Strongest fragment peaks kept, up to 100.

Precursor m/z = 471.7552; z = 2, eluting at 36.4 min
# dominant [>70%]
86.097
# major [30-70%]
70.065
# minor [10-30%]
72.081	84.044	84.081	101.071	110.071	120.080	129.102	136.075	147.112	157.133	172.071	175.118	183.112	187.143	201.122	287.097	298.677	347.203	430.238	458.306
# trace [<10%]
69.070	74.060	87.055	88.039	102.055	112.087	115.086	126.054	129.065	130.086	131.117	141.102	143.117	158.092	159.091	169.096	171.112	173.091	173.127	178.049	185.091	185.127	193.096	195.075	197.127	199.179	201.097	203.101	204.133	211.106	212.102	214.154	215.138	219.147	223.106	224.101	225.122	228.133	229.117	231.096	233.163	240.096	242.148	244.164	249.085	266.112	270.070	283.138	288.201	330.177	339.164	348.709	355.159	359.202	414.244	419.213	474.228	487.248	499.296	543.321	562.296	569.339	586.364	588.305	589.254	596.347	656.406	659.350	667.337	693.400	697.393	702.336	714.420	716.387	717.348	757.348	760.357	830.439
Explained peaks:
70.065 → imm P
86.097 → imm L/I
87.055 → a1
88.039 → imm D
112.087 → imm R-NH3
158.092 → y1-NH3
172.071 → b2
175.118 → y1
270.070 → b3-NH3
287.097 → b3
430.238 → y4
543.321 → y5
656.406 → y6
Call: NGDILPSAR
Probability: 99%
Modified residues: none
Formula: C39H67N13O14
Error: +3.0 ppm
Intensity explained: 29%
Bonds covered: 5 of 8
Protein's organism: Sparus aurata

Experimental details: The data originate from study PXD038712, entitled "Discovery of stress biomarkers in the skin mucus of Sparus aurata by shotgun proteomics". Species sampled: Sparus aurata. Conditions of this sample: material: skin mucus; treatment: repeated net-handling. Proteolysis: trypsin. What were the spectra measured on? Q Exactive.